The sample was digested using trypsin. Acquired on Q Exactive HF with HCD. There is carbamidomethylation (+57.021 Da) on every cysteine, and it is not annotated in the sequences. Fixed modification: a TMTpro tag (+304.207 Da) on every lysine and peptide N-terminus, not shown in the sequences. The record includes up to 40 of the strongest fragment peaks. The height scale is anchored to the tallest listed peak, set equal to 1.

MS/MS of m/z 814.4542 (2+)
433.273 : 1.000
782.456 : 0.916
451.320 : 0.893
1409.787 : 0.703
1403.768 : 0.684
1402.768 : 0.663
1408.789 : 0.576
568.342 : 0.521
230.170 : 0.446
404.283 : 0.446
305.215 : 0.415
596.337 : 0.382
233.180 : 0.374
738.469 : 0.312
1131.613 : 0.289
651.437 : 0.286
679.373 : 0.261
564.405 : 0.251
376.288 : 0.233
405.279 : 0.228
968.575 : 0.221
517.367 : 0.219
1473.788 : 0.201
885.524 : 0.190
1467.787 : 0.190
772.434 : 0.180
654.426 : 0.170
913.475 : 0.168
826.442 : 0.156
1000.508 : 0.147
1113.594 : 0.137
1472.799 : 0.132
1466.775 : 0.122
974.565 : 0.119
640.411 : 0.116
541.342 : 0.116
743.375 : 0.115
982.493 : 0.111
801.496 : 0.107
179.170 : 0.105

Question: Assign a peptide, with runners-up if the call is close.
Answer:
1. QYM(+15.99)FSSLK (confidence 0.99)

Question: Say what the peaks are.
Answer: whole tag at 305.215, a1 at 405.279, b1 at 433.273, y1 at 451.320, y2 at 564.405, a2 at 568.342, b2 at 596.337, y3 at 651.437, b3-CH4SO at 679.373, y4 at 738.469, b3 at 743.375, prec-CH4SO++ at 782.456, b4-CH4SO at 826.442, b5-CH4SO at 913.475, y6-CH4SO at 968.575, b6-CH4SO at 1000.508, b7-CH4SO at 1113.594

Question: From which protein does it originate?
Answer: X-ray repair cross-complementing protein 5 (XRCC5, P13010), residues 432 to 439.

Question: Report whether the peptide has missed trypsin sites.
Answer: Zero missed sites.

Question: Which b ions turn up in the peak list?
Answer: b1, b2 and b3.

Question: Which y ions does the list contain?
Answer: y1, y2, y3 and y4.